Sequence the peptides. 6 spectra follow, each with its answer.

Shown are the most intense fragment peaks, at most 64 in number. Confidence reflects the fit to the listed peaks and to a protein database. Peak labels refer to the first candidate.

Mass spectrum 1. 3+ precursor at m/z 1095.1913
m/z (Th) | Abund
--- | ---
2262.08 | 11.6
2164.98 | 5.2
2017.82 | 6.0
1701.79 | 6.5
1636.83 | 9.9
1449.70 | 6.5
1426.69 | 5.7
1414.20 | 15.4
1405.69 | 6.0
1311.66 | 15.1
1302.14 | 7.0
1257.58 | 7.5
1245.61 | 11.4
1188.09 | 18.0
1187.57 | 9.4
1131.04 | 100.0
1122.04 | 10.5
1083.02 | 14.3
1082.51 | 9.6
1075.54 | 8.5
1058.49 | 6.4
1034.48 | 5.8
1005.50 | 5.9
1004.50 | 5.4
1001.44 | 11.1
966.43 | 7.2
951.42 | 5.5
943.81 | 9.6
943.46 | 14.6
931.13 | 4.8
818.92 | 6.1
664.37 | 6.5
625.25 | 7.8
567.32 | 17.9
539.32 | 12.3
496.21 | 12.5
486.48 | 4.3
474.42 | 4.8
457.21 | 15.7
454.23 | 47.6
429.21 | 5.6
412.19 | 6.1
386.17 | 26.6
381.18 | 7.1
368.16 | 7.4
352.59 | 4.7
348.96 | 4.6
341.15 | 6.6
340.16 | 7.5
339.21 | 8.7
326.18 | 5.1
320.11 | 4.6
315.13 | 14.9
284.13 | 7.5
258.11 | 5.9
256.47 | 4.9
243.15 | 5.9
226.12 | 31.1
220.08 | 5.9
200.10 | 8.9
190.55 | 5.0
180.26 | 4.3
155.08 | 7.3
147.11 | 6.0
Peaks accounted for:
m/z 147.11: y1
m/z 1004.50: y9
m/z 1075.54: y10
m/z 1311.66: y12
m/z 1426.69: y13
m/z 1636.83: y15
m/z 818.92: y15^2
m/z 1082.51: y20^2
m/z 1131.04: y21^2
m/z 1187.57: y22^2
m/z 1414.20: y26^2
m/z 1449.70: y27^2
m/z 258.11: b3
m/z 315.13: b4
m/z 386.17: b5
m/z 457.21: b6
m/z 1122.04: y21-H2O^2
m/z 1405.69: y26-NH3^2
m/z 368.16: b5-H2O
m/z 1005.50: b11-H2O
m/z 2262.08: b23-H2O
m/z 429.21: a6
m/z 155.08: int(PG)
m/z 200.10: int(AQ)
m/z 226.12: int(PQ)
m/z 284.13: int(PGE)
m/z 326.18: int(DLP)
m/z 339.21: int(PQL)
m/z 381.18: int(PPGE)
m/z 454.23: int(PQLD)
m/z 496.21: int(PPGED)
m/z 567.32: int(PQLDL)
m/z 625.25: int(PPGEDE)
m/z 664.37: int(PQLDLP)
m/z 1083.02: y20^2 isotope
m/z 1188.09: y22^2 isotope
Candidate: DAAGAAPQLDLPPGEDEPLDHVASEEEAQAIK
Assignment confidence: good
Intensity explained: 73% | Precursor neutral mass: 3282.552 Da

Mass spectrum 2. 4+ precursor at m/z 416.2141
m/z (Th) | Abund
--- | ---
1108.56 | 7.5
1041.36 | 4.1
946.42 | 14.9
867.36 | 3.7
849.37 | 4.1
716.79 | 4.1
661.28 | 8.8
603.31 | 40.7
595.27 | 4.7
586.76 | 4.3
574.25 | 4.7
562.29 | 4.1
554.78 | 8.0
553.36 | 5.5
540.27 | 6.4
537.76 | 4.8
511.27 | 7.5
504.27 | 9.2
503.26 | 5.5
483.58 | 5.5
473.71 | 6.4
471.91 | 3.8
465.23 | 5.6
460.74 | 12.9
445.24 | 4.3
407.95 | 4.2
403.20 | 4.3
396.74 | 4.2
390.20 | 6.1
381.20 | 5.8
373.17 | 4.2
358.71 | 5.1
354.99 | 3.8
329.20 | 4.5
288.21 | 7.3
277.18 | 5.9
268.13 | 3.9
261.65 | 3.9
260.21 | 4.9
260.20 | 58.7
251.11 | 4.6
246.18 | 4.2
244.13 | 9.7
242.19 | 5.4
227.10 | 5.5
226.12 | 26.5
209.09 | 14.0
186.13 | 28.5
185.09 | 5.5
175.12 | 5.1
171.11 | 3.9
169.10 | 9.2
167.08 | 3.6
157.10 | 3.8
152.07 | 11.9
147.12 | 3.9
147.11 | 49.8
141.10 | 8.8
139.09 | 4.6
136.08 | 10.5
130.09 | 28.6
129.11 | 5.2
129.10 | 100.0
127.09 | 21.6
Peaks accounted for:
m/z 147.11: y1
m/z 260.20: y2
m/z 504.27: y4
m/z 460.74: y8^2
m/z 511.27: y9^2
m/z 1108.56: y10
m/z 554.78: y10^2
m/z 603.31: y11^2
m/z 445.24: y12^3
m/z 483.58: y13^3
m/z 129.10: y1-H2O
m/z 130.09: y1-NH3
m/z 242.19: y2-H2O
m/z 186.13: a2
m/z 373.17: int(KED)
m/z 574.25: int(PSTSSN)
Candidate: NVDKPSTSSNKEDIK
Assignment confidence: firm
Intensity explained: 54% | Precursor neutral mass: 1660.827 Da

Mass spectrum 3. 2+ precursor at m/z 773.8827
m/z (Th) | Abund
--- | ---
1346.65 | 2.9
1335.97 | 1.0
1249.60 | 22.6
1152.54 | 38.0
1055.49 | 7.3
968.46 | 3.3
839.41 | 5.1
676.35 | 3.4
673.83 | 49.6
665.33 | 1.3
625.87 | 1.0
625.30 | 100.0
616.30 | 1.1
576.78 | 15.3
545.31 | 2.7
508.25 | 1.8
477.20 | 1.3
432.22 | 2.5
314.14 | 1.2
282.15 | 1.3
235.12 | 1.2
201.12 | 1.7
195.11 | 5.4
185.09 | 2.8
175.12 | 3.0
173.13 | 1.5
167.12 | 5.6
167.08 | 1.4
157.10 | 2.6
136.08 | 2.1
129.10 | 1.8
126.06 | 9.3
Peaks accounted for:
m/z 175.12: y1
m/z 432.22: y4
m/z 545.31: y5
m/z 676.35: y6
m/z 839.41: y7
m/z 968.46: y8
m/z 1055.49: y9
m/z 1152.54: y10
m/z 576.78: y10^2
m/z 1249.60: y11
m/z 625.30: y11^2
m/z 1346.65: y12
m/z 673.83: y12^2
m/z 201.12: b2
m/z 616.30: y11-H2O^2
m/z 173.13: a2
m/z 157.10: int(SP-CO)
m/z 167.08: int(SP-H2O)
m/z 167.12: int(PP-CO)
m/z 185.09: int(SP)
m/z 195.11: int(PP)
m/z 282.15: int(SPP)
m/z 314.14: int(PSE)
m/z 477.20: int(PSEY)
m/z 508.25: int(PPPSE)
m/z 136.08: immonium Y
Candidate: LSPPPSEYMLGAER
Assignment confidence: firm
Intensity explained: 95% | Precursor neutral mass: 1545.751 Da

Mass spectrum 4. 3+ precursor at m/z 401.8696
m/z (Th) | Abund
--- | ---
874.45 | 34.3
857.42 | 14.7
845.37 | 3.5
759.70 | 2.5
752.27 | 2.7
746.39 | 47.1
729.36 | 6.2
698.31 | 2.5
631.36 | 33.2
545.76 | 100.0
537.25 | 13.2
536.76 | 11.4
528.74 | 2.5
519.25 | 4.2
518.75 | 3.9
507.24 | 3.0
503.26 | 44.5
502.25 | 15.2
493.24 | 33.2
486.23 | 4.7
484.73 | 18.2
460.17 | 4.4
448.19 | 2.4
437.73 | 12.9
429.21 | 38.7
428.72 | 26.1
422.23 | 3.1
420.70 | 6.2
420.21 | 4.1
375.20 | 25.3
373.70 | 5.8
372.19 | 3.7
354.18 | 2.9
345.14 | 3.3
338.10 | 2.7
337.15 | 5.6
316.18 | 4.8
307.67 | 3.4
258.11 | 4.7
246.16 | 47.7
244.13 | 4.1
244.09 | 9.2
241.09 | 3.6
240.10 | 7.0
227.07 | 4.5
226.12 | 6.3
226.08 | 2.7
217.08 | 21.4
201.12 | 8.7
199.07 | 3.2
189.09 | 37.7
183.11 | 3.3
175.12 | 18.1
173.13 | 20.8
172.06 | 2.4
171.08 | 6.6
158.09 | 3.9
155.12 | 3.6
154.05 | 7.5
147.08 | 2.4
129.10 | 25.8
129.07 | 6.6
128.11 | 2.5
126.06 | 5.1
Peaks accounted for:
m/z 175.12: y1
m/z 246.16: y2
m/z 375.20: y3
m/z 503.26: y4
m/z 631.36: y5
m/z 316.18: y5^2
m/z 746.39: y6
m/z 373.70: y6^2
m/z 874.45: y7
m/z 437.73: y7^2
m/z 502.25: y8^2
m/z 545.76: y9^2
m/z 201.12: b2
m/z 158.09: y1-NH3
m/z 486.23: y4-NH3
m/z 307.67: y5-NH3^2
m/z 729.36: y6-NH3
m/z 857.42: y7-NH3
m/z 428.72: y7-H2O^2
m/z 429.21: y7-NH3^2
m/z 493.24: y8-H2O^2
m/z 536.76: y9-H2O^2
m/z 537.25: y9-NH3^2
m/z 183.11: b2-H2O
m/z 173.13: a2
m/z 189.09: int(SE-CO)
m/z 199.07: int(SE-H2O)
m/z 217.08: int(SE)
m/z 240.10: int(EQ-H2O)
m/z 244.09: int(QD)
m/z 244.13: int(DK)
m/z 258.11: int(EQ)
m/z 345.14: int(SEQ)
m/z 372.19: int(QDK)
m/z 460.17: int(SEQD)
Candidate: LSEQDKQEAR
Assignment confidence: firm
Intensity explained: 82% | Precursor neutral mass: 1202.587 Da

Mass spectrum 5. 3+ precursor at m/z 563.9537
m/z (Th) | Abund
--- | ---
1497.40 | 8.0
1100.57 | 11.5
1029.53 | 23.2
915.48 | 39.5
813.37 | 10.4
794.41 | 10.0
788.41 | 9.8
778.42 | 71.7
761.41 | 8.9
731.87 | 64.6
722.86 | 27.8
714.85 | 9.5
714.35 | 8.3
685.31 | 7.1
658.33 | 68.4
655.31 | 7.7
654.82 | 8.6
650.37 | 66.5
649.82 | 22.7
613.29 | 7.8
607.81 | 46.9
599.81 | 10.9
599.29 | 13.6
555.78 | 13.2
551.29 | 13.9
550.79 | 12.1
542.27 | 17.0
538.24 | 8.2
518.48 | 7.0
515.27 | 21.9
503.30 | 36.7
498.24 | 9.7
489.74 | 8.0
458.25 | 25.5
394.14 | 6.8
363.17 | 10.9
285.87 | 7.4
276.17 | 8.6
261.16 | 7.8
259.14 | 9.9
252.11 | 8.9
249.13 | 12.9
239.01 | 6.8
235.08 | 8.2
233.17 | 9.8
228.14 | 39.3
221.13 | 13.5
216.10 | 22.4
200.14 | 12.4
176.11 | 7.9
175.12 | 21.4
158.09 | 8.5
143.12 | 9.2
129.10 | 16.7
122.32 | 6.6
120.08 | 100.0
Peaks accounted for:
m/z 175.12: y1
m/z 276.17: y2
m/z 503.30: y5
m/z 650.37: y6
m/z 778.42: y7
m/z 915.48: y8
m/z 458.25: y8^2
m/z 1029.53: y9
m/z 515.27: y9^2
m/z 1100.57: y10
m/z 550.79: y10^2
m/z 607.81: y11^2
m/z 658.33: y12^2
m/z 731.87: y13^2
m/z 788.41: y14^2
m/z 228.14: b3
m/z 158.09: y1-NH3
m/z 259.14: y2-NH3
m/z 761.41: y7-NH3
m/z 542.27: y10-NH3^2
m/z 599.29: y11-NH3^2
m/z 649.82: y12-NH3^2
m/z 722.86: y13-H2O^2
m/z 200.14: a3
m/z 216.10: int(TN)
m/z 221.13: int(FT-CO)
m/z 249.13: int(FT)
m/z 252.11: int(NH)
m/z 363.17: int(FTN)
m/z 120.08: immonium F
m/z 551.29: y10^2 isotope
Candidate: GGIFTNANHQFGAVTR
Assignment confidence: firm
Intensity explained: 80% | Precursor neutral mass: 1688.839 Da

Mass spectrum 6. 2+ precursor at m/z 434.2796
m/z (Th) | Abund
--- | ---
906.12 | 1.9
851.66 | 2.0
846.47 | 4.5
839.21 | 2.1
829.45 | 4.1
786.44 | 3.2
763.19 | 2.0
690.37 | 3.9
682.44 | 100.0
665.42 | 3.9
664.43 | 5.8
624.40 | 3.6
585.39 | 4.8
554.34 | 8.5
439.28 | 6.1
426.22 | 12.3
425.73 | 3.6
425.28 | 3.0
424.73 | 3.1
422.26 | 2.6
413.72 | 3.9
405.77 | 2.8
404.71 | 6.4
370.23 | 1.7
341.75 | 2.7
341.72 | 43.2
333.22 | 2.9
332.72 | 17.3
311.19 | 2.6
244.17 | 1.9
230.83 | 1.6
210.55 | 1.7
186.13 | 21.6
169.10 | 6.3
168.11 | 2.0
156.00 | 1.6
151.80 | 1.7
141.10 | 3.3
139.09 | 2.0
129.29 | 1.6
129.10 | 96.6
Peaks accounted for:
m/z 244.17: y2
m/z 585.39: y5
m/z 682.44: y6
m/z 341.72: y6^2
m/z 405.77: y7^2
m/z 186.13: b2
m/z 624.40: b6
m/z 129.10: y1-H2O
m/z 665.42: y6-NH3
m/z 168.11: b2-H2O
m/z 169.10: b2-NH3
m/z 425.28: p-H2O^2
m/z 311.19: int(PGR)
m/z 439.28: int(KPGR)
Candidate: GKPGRKPK
Assignment confidence: firm
Intensity explained: 73% | Precursor neutral mass: 866.545 Da

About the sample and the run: Sample origin: Trichoplusia ni. Complexes overexpressed in High Five cells, purified by HisTrap and size-exclusion chromatography; in-solution urea denaturation, DTT/IAA, digestion with trypsin, LysC or AspN (semi-specific N-terminal search); Orbitrap Exploris 480. The sample: strain: High Five cells; material: purified recombinant human UBR4/KCMF1/CALM1 complex with copurified insect proteins; extract: HisTrap affinity and size-exclusion purification. The sample was digested using trypsin. Acquisition details: instrument Orbitrap Exploris 480, fragmentation HCD.